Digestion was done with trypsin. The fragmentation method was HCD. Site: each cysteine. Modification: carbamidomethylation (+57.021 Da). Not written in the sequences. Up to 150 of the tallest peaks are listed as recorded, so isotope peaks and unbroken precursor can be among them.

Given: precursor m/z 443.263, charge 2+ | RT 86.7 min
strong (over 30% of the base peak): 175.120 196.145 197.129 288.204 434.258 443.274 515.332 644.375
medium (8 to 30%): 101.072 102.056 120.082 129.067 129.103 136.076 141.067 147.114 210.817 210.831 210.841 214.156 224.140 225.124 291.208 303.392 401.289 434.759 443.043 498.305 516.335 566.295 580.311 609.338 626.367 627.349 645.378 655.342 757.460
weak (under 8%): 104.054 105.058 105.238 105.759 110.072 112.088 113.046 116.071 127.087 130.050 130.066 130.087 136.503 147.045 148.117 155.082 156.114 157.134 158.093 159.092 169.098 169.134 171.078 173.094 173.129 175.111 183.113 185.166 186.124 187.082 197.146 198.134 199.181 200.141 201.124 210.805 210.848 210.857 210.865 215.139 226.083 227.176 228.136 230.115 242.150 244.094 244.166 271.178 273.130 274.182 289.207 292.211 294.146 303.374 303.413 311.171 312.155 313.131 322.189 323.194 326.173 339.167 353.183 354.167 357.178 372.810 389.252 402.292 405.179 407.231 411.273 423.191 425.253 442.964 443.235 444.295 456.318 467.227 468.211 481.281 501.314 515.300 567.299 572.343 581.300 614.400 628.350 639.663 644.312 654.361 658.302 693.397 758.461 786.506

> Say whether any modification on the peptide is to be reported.
None to report.

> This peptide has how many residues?
Residue count: 7.

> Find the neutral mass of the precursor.
Neutral mass: 884.511 Da; formula: (m/z − 1.00728) × 2.

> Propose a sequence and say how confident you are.
QLENLLR
Reliability: very high

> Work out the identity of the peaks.
175.120 (y1 +R) | 288.204 (y2 +L) | 401.289 (y3 +L) | 515.332 (y4 +N) | 644.375 (y5 +E) | 757.460 (y6 +L) | 242.150 (b2 +QL) | 158.093 (y1-NH3) | 271.178 (y2-NH3) | 498.305 (y4-NH3) | 626.367 (y5-H2O) | 627.349 (y5-NH3) | 224.140 (b2-H2O) | 225.124 (b2-NH3) | 353.183 (b3-H2O) | 354.167 (b3-NH3) | 467.227 (b4-H2O) | 468.211 (b4-NH3) | 580.311 (b5-H2O) | 581.300 (b5-NH3) | 693.397 (b6-H2O) | 101.072 (a1) | 214.156 (a2) | 434.258 (parent-H2O^2+) | 199.181 (int. LL-CO) | 200.141 (int. NL-CO) | 226.083 (int. EN-H2O) | 227.176 (int. LL) | 228.136 (int. NL) | 244.094 (int. EN) | 339.167 (int. LEN-H2O) | 357.178 (int. LEN) | 102.056 (E immonium) | 112.088 (R-NH3 immonium) | 289.207 (y2 iso1) | 402.292 (y3 iso1) | 434.759 (parent-H2O^2+ iso1) | 516.335 (y4 iso1) | 628.350 (y5-NH3 iso1) | 645.378 (y5 iso1) | 758.461 (y6 iso1)